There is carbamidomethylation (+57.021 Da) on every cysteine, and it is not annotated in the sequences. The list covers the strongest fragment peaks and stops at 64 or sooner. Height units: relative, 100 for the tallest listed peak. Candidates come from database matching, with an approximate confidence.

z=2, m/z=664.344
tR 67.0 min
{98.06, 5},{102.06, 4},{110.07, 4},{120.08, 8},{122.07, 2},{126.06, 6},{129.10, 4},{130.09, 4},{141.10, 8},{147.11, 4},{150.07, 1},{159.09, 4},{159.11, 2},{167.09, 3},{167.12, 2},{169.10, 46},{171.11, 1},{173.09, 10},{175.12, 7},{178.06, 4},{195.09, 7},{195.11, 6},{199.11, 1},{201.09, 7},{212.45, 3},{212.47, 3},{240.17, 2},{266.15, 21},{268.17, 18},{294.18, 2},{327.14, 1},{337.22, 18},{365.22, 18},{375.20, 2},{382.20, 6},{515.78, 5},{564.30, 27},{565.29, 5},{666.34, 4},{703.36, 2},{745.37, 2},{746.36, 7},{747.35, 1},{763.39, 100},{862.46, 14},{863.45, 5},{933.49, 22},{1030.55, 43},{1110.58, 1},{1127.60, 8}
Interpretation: AEPPAVPTGFWR (confidence 99%)
Theoretical neutral mass: 1326.6721 Da; Backbone bonds with an ion: 7 of 11; Measured neutral mass: 1326.673 Da; Order not fixed by the main ion series: A1-E2, T8-W11
Peak labels:
{98.06, 5} unknown,{102.06, 4} immonium E,{110.07, 4} unknown,{120.08, 8} immonium F,{122.07, 2} unknown,{126.06, 6} unknown,{129.10, 4} unknown,{130.09, 4} unknown,{141.10, 8} int(PA-CO),{147.11, 4} unknown,{150.07, 1} unknown,{159.09, 4} immonium W,{159.11, 2} unknown,{167.09, 3} unknown,{167.12, 2} int(PP-CO),{169.10, 46} int(PA),{171.11, 1} int(AV),{173.09, 10} a2+,{175.12, 7} y1+,{178.06, 4} unknown,{195.09, 7} unknown,{195.11, 6} int(PP),{199.11, 1} int(PT),{201.09, 7} b2+,{212.45, 3} unknown,{212.47, 3} unknown,{240.17, 2} unknown,{266.15, 21} int(PPA),{268.17, 18} int(PAV),{294.18, 2} unknown,{327.14, 1} unknown,{337.22, 18} unknown,{365.22, 18} int(PPAV),{375.20, 2} unknown,{382.20, 6} y6++,{515.78, 5} y9++,{564.30, 27} y10++,{565.29, 5} b6+,{666.34, 4} y5+,{703.36, 2} unknown,{745.37, 2} unknown,{746.36, 7} y6-NH3+,{747.35, 1} unknown,{763.39, 100} unknown,{862.46, 14} y7+,{863.45, 5} unknown,{933.49, 22} y8+,{1030.55, 43} y9+,{1110.58, 1} y10-NH3+,{1127.60, 8} y10+

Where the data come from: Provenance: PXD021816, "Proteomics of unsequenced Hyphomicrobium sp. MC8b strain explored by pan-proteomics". The sample material stems from Hyphomicrobium sp. MC8b. Sample details: strain: MC8b; material: cells; medium: mineral minimal medium; time: exponential phase; genome: PRJEB40967. Protein digestion was performed with trypsin. Instrument: Q Exactive HF.